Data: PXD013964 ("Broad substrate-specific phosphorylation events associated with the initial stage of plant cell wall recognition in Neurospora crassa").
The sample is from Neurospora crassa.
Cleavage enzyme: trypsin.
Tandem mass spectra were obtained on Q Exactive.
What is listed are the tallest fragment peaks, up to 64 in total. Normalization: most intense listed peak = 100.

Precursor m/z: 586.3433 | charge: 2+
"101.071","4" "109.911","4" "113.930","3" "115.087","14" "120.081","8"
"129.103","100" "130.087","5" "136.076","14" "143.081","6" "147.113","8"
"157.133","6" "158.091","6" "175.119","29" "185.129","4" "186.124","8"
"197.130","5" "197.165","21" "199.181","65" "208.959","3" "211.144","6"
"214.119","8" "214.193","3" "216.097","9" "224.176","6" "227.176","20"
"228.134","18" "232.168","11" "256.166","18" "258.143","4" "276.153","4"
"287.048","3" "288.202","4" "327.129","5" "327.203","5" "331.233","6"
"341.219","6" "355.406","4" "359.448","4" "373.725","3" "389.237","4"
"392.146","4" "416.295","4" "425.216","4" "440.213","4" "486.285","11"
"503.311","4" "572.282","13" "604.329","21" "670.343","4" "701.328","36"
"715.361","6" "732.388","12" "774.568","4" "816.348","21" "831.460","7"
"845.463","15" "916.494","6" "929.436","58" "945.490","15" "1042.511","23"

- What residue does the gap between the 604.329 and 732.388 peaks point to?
  Observed difference: 128.059. Matching residue: glutamine (Q). Residue mass: 128.059.

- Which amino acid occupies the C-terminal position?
  Lysine, K.

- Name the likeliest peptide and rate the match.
  ILNVQSQLEK (90%)

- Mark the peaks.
  101.07	immonium Q
129.10	y1-H2O
130.09	y1-NH3
147.11	y1
199.18	a2
227.18	b2
258.14	y2-H2O
276.15	y2
327.20	internal LNV
341.22	b3
389.24	y3
604.33	y5
715.36	y6-NH3
732.39	y6
831.46	y7
945.49	y8

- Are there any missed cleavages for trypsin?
  Missed cleavages: none.